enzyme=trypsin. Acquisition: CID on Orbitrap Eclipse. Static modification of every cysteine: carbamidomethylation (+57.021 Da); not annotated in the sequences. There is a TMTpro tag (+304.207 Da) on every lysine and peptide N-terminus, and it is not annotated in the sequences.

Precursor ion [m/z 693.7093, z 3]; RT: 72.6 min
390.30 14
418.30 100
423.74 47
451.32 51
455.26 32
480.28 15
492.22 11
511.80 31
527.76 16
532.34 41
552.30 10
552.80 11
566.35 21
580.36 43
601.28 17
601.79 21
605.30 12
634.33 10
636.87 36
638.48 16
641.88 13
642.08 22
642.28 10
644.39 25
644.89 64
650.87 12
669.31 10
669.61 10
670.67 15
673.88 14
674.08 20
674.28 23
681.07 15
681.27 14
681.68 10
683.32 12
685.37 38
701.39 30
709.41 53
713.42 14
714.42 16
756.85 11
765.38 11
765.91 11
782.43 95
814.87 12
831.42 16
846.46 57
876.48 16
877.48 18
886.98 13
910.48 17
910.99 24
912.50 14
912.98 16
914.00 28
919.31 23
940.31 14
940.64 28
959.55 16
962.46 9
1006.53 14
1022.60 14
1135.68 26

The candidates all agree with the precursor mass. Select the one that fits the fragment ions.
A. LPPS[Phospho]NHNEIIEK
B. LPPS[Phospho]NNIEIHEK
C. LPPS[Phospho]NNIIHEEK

C (LPPS[Phospho]NNIIHEEK). b and y ions matched in the spectrum: 5 for A, 7 for B and 10 for C.

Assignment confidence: 0.99
Labelled peaks: 451.32: y1, 580.36: y2, 709.41: y3, 846.46: y4, 423.74: y4++, 959.55: y5, 480.28: y5++, 650.87: y8++, 831.42: y11++, 418.30: b1, 685.37: y9-H3PO4++, 782.43: y11-H3PO4++, 1022.60: b7-H3PO4, 1135.68: b8-H3PO4, 636.87: b9-H3PO4++, 701.39: b10-H3PO4++, 765.91: b11-H3PO4++, 390.30: a1, 455.26: internal-NNII